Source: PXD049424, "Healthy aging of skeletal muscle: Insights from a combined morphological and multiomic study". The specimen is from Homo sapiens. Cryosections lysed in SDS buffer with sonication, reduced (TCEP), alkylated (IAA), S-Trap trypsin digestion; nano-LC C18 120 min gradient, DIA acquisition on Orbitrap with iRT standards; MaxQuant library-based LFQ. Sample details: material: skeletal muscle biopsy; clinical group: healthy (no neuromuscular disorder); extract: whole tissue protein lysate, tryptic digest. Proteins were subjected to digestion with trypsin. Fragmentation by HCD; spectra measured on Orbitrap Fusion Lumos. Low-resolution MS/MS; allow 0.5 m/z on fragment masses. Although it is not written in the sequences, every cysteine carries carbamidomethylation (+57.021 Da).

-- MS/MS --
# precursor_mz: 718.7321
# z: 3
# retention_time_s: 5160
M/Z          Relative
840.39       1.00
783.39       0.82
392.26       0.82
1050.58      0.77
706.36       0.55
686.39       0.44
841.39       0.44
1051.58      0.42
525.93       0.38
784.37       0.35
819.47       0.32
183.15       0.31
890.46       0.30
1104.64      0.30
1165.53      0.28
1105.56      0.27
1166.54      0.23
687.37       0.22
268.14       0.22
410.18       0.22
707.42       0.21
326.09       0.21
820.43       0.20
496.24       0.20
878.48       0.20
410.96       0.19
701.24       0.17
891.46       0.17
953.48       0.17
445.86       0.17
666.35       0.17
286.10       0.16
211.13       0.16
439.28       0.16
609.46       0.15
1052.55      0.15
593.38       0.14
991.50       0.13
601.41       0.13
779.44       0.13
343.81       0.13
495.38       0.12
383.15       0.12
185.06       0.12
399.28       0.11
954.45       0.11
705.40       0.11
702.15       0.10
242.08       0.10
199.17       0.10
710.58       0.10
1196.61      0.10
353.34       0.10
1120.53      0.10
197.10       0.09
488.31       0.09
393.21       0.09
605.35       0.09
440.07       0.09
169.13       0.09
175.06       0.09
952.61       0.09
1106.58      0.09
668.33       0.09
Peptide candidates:
1. PVEIGPILAVDPLGPPTSPER, 99%
PTMs: none; Chemical formula: C98H160N24O30; Intensity explained: 72%; Protein match: Titin (TTN, Q8WZ42); Protein positions: 16207-16227; Organism: Homo sapiens; Order taken from the database: P1-V2, P16-T17, S18-E20
Peaks accounted for:
mz,ion
169.13,a2
175.06,y1
197.10,b2
286.10,y2-H2O
326.09,b3
343.81,y6 2+
383.15,y3-H2O
392.26,y7 2+
439.28,b4
488.31,y4
495.38,b10 2+
496.24,b5
525.93,y10 2+
593.38,b6
601.41,b12 2+
668.33,y13 2+ or y6-H2O
686.39,y6 or b14 2+
706.36,b7
707.42,b7 isotope
783.39,y7
784.37,y7 isotope
819.47,b8
820.43,b8 isotope
840.39,y8
841.39,y8 isotope
890.46,b9
891.46,b9 isotope
953.48,y9
954.45,y9 isotope
1050.58,y10
1051.58,y10 isotope
1104.64,b11
1105.56,b11 isotope
1165.53,y11
1166.54,y11 isotope